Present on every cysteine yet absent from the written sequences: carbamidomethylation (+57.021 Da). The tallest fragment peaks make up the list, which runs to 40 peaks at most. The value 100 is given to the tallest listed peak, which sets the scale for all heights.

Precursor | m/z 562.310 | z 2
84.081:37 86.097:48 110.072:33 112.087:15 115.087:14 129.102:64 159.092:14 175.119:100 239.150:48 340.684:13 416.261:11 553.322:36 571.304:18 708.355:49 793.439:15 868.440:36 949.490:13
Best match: VRWEHIQR (0.98)
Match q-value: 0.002 | Neutral mass: 1122.605 Da | Order not fixed by the main ion series: V1-R2, W3-E4, I6-Q7
Fragment assignments: 175.12 is y1+, 708.36 is b5+, 239.15 is b2-NH3+, 86.10 is imm(L/I), 868.44 is y6+, 553.32 is y4+, 110.07 is imm(H), 571.30 is b4+, 112.09 is imm(R-NH3), 159.09 is imm(W), 949.49 is b7+, 416.26 is y3+

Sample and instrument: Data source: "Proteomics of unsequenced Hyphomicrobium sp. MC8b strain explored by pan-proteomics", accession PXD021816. The analysed material came from Hyphomicrobium sp. MC8b. Peptides were produced with trypsin as the protease. Mass spectrometer used: Q Exactive HF.